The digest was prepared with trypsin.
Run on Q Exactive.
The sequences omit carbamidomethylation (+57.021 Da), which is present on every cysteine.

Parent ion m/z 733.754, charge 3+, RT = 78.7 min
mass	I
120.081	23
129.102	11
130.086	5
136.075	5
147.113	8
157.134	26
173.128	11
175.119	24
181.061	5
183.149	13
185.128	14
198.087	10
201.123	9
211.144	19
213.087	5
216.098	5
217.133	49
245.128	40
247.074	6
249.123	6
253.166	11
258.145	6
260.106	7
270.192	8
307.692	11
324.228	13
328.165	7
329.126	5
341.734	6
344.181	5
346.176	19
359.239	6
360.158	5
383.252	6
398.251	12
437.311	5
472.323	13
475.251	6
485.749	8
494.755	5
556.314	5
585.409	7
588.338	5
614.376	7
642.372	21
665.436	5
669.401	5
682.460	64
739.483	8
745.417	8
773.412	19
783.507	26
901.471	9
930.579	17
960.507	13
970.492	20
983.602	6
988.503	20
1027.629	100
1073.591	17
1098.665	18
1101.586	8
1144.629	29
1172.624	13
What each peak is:
175.12,y1 +R
359.24,y3 +LA
472.32,y4 +I
585.41,y5 +I
682.46,y6 +P
341.73,y6^2
783.51,y7 +T
930.58,y8 +F
1027.63,y9 +P
1098.67,y10 +A
270.19,b2 +LR
398.25,b3 +Q
642.37,b5 +PF
773.41,b6 +M
901.47,b7 +Q
988.50,b8 +S
494.76,b8^2
1101.59,b9 +L
1172.62,b10 +A
665.44,y6-NH3
383.25,y7-H2O^2
253.17,b2-NH3
970.49,b8-H2O
485.75,b8-H2O^2
614.38,a5
745.42,a6
960.51,a8
1073.59,a9
1144.63,a10
157.13,internal-LA-CO
173.13,internal-SL-CO
183.15,internal-PI-CO
185.13,internal-LA
198.09,internal-QS-H2O
201.12,internal-SL
211.14,internal-PI
216.10,internal-QS
217.13,internal-PF-CO
245.13,internal-PF
249.12,internal-FT
260.11,internal-MQ
324.23,internal-PII
328.17,internal-PFT-H2O
346.18,internal-PFT
437.31,internal-PIIL
556.31,internal-PFTPI
669.40,internal-PFTPII
120.08,immonium F
Potential peptides:
- LRQPFMQSLAPFTPIILAR (prob. 99%)
Modifications: none | Elemental formula: C103H167N27O24S | Theoretical neutral mass: 2198.2398 Da | Matched intensity: 89% | Cleavages seen: 15 of 18 | Measured neutral mass: 2198.240 Da | Residues whose order the peaks leave open: L1-R2, P4-F5, L17-A18